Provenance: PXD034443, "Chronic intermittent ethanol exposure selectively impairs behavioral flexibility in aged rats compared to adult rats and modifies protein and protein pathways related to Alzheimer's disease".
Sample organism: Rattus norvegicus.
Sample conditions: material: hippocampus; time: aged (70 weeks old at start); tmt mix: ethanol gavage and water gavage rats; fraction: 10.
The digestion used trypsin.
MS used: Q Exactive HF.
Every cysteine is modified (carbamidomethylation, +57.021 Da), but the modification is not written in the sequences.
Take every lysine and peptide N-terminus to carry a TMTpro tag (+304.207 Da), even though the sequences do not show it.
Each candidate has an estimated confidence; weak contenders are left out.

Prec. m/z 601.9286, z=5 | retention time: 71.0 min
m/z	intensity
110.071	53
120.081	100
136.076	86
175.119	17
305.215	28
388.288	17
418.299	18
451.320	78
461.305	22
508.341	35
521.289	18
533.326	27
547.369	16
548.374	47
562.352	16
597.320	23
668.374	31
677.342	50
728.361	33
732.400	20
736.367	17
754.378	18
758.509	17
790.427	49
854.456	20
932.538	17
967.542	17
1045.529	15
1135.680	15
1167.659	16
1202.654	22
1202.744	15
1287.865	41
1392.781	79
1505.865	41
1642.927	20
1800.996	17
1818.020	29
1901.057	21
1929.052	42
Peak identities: 110.071 [imm(H)], 120.081 [imm(F)], 136.076 [imm(Y)], 305.215 [whole tag], 451.320 [y1], 508.341 [y2], 668.374 [y3], 1135.680 [b7], 1392.781 [b10], 1505.865 [b11], 1642.927 [b12], 1800.996 [b14], 1901.057 [a15], 1929.052 [b15]
Hits: {"RTELFIAAEGIHTGQFVYCGK": 0.99}
Modifications: only the fixed ones
Formula: C124[13C]14H215N31[15N]4O37S
Mass error: -0.8 ppm
Bond coverage: 9 of 20
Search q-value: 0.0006
Precursor neutral mass: 3004.607 Da
Order not fixed by the main ion series: R1-A7, A8-G10, T13-G14, F16-Y18